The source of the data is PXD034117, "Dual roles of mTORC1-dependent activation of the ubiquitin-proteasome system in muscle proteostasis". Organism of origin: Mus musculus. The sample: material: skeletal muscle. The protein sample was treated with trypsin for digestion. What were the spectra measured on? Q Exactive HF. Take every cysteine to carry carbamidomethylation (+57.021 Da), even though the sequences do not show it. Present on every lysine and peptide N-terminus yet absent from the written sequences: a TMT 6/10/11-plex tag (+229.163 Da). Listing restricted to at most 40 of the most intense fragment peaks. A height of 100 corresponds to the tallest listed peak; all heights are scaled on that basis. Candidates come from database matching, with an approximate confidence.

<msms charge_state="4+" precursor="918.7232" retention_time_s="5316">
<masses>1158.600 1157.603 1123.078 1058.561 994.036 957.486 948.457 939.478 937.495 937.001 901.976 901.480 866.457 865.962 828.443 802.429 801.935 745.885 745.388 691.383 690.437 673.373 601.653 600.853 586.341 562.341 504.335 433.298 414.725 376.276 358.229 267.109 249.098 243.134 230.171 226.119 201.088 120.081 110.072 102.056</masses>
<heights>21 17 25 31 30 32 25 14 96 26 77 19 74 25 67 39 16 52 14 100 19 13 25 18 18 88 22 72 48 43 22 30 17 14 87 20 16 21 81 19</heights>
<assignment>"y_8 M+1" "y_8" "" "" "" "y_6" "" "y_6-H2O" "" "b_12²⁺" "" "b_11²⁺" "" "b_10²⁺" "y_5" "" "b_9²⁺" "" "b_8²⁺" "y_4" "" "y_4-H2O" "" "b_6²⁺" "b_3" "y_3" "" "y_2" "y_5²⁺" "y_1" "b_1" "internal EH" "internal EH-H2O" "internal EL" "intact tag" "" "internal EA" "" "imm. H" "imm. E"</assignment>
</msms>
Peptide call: QVEQEKCELQAALEEAEASLEHEEGK
Probability correct: 0.50
Other candidates: QVEQEKCEIQAALEEAEASLEHEEGK, probability 0.50
Leucine and isoleucine cannot be told apart here.
Observed mass: 3670.864 Da